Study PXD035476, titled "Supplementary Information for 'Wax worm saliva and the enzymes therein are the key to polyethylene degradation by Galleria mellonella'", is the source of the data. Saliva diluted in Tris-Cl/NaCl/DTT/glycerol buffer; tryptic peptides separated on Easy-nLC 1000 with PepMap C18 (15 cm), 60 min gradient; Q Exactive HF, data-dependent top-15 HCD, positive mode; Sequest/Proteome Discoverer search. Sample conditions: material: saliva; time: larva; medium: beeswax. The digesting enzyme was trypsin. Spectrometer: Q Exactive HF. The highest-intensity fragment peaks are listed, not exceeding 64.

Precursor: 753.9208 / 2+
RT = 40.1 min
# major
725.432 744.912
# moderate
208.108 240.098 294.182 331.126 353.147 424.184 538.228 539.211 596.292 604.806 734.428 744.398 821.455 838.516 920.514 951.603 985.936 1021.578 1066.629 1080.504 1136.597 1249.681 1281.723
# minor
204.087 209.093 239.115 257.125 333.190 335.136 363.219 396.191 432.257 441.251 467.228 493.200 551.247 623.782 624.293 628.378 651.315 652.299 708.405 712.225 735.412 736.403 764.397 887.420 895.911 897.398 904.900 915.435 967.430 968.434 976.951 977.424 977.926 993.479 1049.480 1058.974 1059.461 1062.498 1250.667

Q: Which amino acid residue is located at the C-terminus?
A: Residue: arginine (R).

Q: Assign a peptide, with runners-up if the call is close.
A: QPSGADILPPVVTGR
Confidence: highly likely

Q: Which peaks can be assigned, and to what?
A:
| m/z | ion |
|---|---|
| 333.190 | y3 |
| 432.257 | y4 |
| 628.378 | y6 |
| 725.432 | y7 |
| 363.219 | y7^2+ |
| 838.516 | y8 |
| 951.603 | y9 |
| 1066.629 | y10 |
| 1281.723 | y13 |
| 708.405 | y7-NH3 |
| 208.108 | b2-H2O |
| 209.093 | b2-NH3 |
| 353.147 | b4-NH3 |
| 424.184 | b5-NH3 |
| 538.228 | b6-H2O |
| 539.211 | b6-NH3 |
| 651.315 | b7-H2O |
| 652.299 | b7-NH3 |
| 764.397 | b8-H2O |
| 744.912 | parent-H2O^2+ |
| 294.182 | internal PPV |
| 331.126 | internal SGAD |